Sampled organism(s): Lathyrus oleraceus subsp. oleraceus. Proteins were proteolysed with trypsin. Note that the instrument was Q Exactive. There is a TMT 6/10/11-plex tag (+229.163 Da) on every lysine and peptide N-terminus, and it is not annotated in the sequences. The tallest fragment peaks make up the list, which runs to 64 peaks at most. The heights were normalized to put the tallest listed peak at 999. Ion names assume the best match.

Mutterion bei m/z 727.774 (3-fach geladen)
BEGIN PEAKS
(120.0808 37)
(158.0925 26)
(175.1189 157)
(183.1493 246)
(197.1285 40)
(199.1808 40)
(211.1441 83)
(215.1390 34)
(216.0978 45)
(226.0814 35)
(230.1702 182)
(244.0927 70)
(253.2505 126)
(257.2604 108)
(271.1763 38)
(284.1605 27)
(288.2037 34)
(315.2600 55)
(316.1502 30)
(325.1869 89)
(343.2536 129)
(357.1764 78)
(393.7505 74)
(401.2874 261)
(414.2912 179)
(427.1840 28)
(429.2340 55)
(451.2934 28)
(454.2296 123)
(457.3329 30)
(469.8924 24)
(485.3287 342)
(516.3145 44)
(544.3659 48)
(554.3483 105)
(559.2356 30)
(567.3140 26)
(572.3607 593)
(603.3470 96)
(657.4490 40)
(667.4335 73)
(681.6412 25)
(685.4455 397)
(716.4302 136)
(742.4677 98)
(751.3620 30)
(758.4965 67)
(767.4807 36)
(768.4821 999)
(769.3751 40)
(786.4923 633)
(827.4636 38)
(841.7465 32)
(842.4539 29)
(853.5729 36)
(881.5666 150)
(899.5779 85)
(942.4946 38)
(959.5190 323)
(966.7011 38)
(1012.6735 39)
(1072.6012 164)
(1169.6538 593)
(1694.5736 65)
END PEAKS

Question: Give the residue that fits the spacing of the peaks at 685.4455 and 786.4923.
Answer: Here the gap is 101.0468, a match for threonine (T) with its residue mass of 101.0477.

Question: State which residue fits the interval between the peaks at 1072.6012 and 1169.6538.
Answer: The step is 97.0526; proline (P) has residue mass 97.0528 and matches it.

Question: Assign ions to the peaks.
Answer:
- 768.4821: b6-H2O+
- 786.4923: b6+
- 572.3607: b4+
- 1169.6538: y10+
- 685.4455: b5+
- 485.3287: b3+
- 959.5190: y8+
- 401.2874: y3+
- 183.1493: internal LP-CO
- 230.1702: intact tag
- 414.2912: b2+
- 1072.6012: y9+
- 175.1189: y1+
- 881.5666: b7-H2O+
- 716.4302: y6+
- 343.2536: b1+
- 454.2296: internal PLNE
- 554.3483: b4-H2O+
- 603.3470: y5+
- 325.1869: internal PLN
- 899.5779: b7+
- 211.1441: internal LP
- 357.1764: internal LNE
- 667.4335: b5-H2O+
- 244.0927: internal NE
- 758.4965: a6+
- 315.2600: a1+
- 429.2340: internal LSDL
- 544.3659: a4+
- 216.0978: internal NE-CO
- 516.3145: y4+
- 657.4490: a5+
- 197.1285: internal LT-H2O
- 942.4946: y8-NH3+
- 827.4636: y7-H2O+
- 271.1763: y2-NH3+
- 226.0814: internal NE-H2O
- 288.2037: y2+
- 215.1390: internal LT
- 457.3329: a3+
- 316.1502: internal LSD
- 158.0925: y1-NH3+
- 567.3140: internal PLNEL

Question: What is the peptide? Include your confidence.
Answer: LAASLTLLPLNELSDLIR, secure, 99%

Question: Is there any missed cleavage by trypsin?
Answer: None were missed.

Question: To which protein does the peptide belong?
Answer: phenylalanine--tRNA ligase (KIW84_041513, A0A9D4X9V9, Pisum sativum), residues 396 to 413.